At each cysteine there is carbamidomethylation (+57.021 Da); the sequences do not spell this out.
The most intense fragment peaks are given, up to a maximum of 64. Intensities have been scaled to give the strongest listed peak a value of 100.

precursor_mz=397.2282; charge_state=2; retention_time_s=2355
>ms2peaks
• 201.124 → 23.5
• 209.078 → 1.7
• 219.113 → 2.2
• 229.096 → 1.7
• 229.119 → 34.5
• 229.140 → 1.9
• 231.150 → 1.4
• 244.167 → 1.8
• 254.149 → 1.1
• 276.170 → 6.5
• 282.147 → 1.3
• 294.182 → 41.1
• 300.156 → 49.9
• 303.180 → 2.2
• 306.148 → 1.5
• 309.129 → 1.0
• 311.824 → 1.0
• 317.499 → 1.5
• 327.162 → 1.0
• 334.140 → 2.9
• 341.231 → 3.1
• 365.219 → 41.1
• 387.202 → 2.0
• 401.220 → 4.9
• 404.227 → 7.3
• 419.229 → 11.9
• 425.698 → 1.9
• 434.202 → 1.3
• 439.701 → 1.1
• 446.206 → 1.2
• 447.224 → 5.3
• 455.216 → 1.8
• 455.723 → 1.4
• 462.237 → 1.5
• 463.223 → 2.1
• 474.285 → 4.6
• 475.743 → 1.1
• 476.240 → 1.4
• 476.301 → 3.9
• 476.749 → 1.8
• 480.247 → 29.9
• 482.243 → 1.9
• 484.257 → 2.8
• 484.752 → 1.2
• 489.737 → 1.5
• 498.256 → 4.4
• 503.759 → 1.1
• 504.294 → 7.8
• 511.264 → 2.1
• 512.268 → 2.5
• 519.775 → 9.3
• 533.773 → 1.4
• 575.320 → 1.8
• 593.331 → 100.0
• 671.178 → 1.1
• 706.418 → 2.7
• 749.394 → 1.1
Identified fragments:
  294.182 y2
  365.219 y3
  480.247 y4
  593.331 y5
  706.418 y6
  201.124 b2
  276.170 y2-18
  462.237 y4-18
  463.223 y4-17
  575.320 y5-18
  219.113 internal AF
  229.119 internal LD
  300.156 internal LDA
  334.140 internal DAF
  447.224 internal LDAF
Call: SILDAFK
Estimated probability: 99%
Modified residues: none
Molecular formula: C37H60N8O11
Error: +4.6 ppm
Intensity explained: 76%
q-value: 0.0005
Order not fixed by the main ion series: F6-K7

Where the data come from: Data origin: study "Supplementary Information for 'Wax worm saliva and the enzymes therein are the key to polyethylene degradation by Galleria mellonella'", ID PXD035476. Organism: Galleria mellonella. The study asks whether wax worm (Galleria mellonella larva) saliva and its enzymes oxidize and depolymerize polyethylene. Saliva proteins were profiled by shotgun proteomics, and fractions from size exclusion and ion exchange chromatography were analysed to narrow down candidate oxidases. Recorded for this sample: material: saliva; time: larva; medium: beeswax. Enzymatic digestion was performed using trypsin. Acquisition was done on Q Exactive HF.